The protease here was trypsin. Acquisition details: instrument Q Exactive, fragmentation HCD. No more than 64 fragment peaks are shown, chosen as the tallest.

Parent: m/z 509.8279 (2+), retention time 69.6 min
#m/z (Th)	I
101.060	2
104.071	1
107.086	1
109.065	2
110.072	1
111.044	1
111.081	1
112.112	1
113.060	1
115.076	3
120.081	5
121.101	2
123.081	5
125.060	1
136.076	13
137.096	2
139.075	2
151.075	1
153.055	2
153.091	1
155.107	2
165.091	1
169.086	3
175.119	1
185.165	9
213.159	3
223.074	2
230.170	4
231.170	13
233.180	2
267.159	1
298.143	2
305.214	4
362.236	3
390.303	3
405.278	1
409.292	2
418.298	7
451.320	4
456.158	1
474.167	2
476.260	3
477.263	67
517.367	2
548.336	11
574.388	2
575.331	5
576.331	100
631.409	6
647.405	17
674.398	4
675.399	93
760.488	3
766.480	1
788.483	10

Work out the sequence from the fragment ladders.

Precursor neutral mass is 1017.641 Da (m/z 509.8279, charge state 2+).

The b-ion series, read from the N-terminus, with a start of 1.007 (one proton):
b1 362.236: +361.229 = G with the terminal +304.21
b2 477.263: +115.027 = D
b3 576.331: +99.068 = V
b4 675.399: +99.068 = V
b5 788.483: +113.084 = L/I
The gap from the last b ion to the whole peptide (MH+, less water) is 212.15, which corresponds to a gap that could be L/I + V

So far the sequence reads [+304.2071]-GDVVL[212.15], with masses in place of the unread parts. L stands for leucine or isoleucine, which have the same mass.

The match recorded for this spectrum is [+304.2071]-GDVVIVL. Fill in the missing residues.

- VL: calculated 212.152, observed 212.15
Peptide mass: 1017.639 Da (calculated).

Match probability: 0.90
Peak labels: b(3) (576.331) | b(4) (675.399) | b(2) (477.263) | a(4) (647.405) | y(2) (231.170) | a(3) (548.336) | b(5) (788.483) | cleaved tag (305.214) | y(2)-H2O (213.159) | a(5) (760.488) | b(1) (362.236)